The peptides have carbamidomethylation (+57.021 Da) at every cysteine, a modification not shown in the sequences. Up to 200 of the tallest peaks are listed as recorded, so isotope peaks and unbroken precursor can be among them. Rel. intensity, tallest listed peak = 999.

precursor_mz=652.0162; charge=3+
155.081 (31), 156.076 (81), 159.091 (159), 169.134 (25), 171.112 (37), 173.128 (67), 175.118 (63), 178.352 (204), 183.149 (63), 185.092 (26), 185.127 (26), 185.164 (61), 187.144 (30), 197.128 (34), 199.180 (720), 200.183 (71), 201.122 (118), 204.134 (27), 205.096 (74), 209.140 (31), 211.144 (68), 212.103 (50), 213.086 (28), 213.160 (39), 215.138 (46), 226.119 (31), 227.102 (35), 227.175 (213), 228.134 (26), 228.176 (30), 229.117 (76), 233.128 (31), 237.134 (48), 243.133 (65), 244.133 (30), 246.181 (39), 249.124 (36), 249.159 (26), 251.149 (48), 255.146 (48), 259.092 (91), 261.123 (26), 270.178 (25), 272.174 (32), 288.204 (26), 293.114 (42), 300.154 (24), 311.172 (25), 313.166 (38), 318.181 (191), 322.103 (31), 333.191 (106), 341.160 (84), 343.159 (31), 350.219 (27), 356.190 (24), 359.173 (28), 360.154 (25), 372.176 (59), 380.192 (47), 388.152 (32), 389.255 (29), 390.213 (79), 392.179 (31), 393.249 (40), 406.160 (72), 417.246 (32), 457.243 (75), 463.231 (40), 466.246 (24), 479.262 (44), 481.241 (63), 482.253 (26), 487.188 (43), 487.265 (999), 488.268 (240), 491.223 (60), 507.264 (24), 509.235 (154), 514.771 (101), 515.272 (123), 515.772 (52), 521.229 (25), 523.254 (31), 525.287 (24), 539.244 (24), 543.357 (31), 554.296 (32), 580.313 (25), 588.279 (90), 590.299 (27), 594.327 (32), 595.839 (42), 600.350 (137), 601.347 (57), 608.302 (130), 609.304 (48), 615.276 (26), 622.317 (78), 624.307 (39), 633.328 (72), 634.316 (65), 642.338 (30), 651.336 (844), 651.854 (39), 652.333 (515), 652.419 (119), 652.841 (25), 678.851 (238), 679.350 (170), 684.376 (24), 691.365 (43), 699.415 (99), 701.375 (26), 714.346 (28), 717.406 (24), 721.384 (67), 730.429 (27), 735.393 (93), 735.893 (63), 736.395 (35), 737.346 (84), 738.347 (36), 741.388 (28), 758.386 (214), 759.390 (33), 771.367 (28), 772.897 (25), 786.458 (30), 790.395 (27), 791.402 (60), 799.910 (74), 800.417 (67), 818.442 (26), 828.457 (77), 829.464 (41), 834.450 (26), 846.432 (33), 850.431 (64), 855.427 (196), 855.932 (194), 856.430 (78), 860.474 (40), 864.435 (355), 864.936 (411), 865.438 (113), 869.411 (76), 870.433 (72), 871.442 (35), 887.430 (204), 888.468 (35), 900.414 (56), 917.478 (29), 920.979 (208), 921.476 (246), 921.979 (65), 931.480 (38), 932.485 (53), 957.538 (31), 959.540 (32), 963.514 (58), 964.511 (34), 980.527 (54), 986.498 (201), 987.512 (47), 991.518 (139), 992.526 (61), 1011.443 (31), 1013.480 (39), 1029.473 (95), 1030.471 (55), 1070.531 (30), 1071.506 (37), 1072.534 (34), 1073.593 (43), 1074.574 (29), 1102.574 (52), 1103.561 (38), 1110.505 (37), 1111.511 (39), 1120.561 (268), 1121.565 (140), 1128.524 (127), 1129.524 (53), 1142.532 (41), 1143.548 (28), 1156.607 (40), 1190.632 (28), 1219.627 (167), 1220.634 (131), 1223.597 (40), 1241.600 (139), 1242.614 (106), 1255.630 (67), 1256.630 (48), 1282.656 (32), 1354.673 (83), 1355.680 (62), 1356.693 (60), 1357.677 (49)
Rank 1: LLEELHVEYEVLPGWK (high)
Modifications: none | Formula: C93H140N20O26 | Calculated mass: 1953.0248 Da | Precursor mass error: +1.0 ppm | Observed mass: 1953.027 Da
Labelled peaks: [(333.19, "y2"), (390.21, "y3"), (487.27, "y4"), (244.13, "y4^2"), (600.35, "y5"), (699.42, "y6"), (828.46, "y7"), (991.52, "y8"), (1120.56, "y9"), (1219.63, "y10"), (678.85, "y11^2"), (799.91, "y13^2"), (864.44, "y14^2"), (920.98, "y15^2"), (227.18, "b2"), (735.39, "b6"), (963.51, "b8"), (482.25, "b8^2"), (1255.63, "b10"), (1354.67, "b11"), (791.40, "y13-NH3^2"), (855.43, "y14-H2O^2"), (199.18, "a2"), (155.08, "int PG"), (183.15, "int LP-CO"), (185.16, "int VL-CO"), (201.12, "int VE-CO"), (209.14, "int HV-CO"), (211.14, "int LP"), (213.16, "int VL"), (215.14, "int LE-CO"), (229.12, "int VE"), (237.13, "int HV"), (243.13, "int LE"), (251.15, "int LH"), (259.09, "int EE"), (293.11, "int EY"), (341.16, "int PGW"), (350.22, "int LHV"), (372.18, "int LEE"), (380.19, "int ELH"), (392.18, "int VEY"), (479.26, "int ELHV"), (509.24, "int EELH"), (159.09, "imm(W)"), (200.18, "a2 13C"), (228.18, "b2 13C"), (488.27, "y4 13C"), (679.35, "y11^2 13C"), (736.40, "b6 13C"), (800.42, "y13^2 13C"), (829.46, "y7 13C"), (855.93, "y14-H2O^2 13C"), (856.43, "y14-H2O^2 13C2"), (864.94, "y14^2 13C"), (865.44, "y14^2 13C2"), (921.48, "y15^2 13C"), (921.98, "y15^2 13C2"), (964.51, "b8 13C"), (992.53, "y8 13C"), (1121.57, "y9 13C"), (1220.63, "y10 13C"), (1256.63, "b10 13C"), (1355.68, "b11 13C"), (1356.69, "b11 13C2")]

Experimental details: The sample comes from Arabidopsis thaliana. Sample conditions: material: whole seedlings; time: 11 days old. Protease used: trypsin. Peptides were fragmented with HCD and the spectra were recorded on Orbitrap Fusion Lumos.